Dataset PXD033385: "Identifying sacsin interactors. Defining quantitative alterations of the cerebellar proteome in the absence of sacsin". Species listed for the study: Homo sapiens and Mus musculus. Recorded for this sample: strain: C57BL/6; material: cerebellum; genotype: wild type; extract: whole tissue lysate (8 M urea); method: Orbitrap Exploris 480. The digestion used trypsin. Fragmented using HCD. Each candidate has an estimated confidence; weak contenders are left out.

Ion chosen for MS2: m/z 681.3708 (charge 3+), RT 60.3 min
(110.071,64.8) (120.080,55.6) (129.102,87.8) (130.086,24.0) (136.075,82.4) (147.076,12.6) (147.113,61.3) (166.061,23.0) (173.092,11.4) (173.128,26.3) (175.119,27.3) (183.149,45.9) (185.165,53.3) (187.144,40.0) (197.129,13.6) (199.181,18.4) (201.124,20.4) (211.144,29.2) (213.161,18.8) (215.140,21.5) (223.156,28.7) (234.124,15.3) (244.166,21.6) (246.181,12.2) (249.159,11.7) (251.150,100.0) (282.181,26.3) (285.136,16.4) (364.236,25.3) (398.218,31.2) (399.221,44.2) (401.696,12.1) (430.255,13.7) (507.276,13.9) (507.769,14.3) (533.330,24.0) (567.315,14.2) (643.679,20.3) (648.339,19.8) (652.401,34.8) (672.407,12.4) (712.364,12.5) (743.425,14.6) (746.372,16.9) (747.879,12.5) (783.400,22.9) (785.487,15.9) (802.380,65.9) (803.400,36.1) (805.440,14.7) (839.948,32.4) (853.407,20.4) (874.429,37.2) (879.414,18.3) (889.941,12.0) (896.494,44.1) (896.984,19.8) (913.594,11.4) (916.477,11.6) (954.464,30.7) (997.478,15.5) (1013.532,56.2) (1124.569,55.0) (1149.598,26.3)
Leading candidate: LHLIAQELPFDRFSEVK, fairly confident, 90%
Molecular formula: C95H148N24O26
Theoretical neutral mass: 2041.0997 Da
Precursor error: -4.4 ppm
Intensity explained: 35%
Backbone bonds with an ion: 8 of 16
Labelled peaks: 110.071 immonium H, 120.080 immonium F, 129.102 y1-H2O, 130.086 y1-NH3, 147.113 y1, 223.156 a2, 246.181 y2, 251.150 b2, 364.236 b3, 643.679 y16+++, 747.879 y12++, 783.400 y13++, 839.948 y14++, 896.494 y15++, 1124.569 y9